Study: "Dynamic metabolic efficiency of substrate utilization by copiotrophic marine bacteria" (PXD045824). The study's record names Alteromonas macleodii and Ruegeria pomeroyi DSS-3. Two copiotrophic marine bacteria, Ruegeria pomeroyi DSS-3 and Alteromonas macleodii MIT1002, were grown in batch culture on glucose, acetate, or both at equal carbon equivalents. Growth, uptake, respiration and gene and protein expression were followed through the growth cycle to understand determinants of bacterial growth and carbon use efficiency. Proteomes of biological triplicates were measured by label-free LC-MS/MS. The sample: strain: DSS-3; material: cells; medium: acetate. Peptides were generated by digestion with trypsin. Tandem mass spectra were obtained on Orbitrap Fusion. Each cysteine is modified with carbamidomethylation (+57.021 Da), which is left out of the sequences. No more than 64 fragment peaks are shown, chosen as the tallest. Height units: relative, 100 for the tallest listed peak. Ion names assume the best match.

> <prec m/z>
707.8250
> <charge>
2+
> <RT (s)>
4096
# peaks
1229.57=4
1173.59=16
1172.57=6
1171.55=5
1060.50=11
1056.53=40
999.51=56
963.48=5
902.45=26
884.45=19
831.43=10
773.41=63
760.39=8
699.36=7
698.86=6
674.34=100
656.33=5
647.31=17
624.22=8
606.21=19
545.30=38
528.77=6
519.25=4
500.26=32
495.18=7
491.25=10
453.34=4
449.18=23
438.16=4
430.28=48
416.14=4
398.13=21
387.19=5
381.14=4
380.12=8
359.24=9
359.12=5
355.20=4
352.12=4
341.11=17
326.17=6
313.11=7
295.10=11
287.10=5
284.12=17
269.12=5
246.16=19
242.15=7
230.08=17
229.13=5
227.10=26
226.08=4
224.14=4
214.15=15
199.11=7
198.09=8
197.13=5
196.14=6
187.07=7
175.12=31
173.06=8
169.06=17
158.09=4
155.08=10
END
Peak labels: 175.12 [y1], 246.16 [y2], 359.24 [y3], 430.28 [y4], 545.30 [y5], 674.34 [y6], 773.41 [y7], 902.45 [y8], 999.51 [y9], 500.26 [y9++], 1056.53 [y10], 528.77 [y10++], 1171.55 [y11], 187.07 [b2], 359.12 [b4], 416.14 [b5], 158.09 [y1-NH3], 229.13 [y2-NH3], 656.33 [y6-H2O], 884.45 [y8-H2O], 491.25 [y9-H2O++], 169.06 [b2-H2O], 226.08 [b3-H2O], 341.11 [b4-H2O], 398.13 [b5-H2O], 495.18 [b6-H2O], 624.22 [b7-H2O], 155.08 [internal GP], 173.06 [internal GD], 199.11 [internal PE-CO], 227.10 [internal PE], 230.08 [internal GGD], 284.12 [internal GPE], 287.10 [internal GGDG], 326.17 [internal PEV]
Likeliest peptide: EGGDGPEVEDALAR (0.99)
Modified residues: none
Molecular formula: C57H91N17O25
Precursor mass error: -1.2 ppm
Intensity explained: 75%
Bonds covered: 12 of 13
Organism: Ruegeria pomeroyi
Precursor neutral mass: 1413.635 Da
Residues whose order the peaks leave open: E1-G2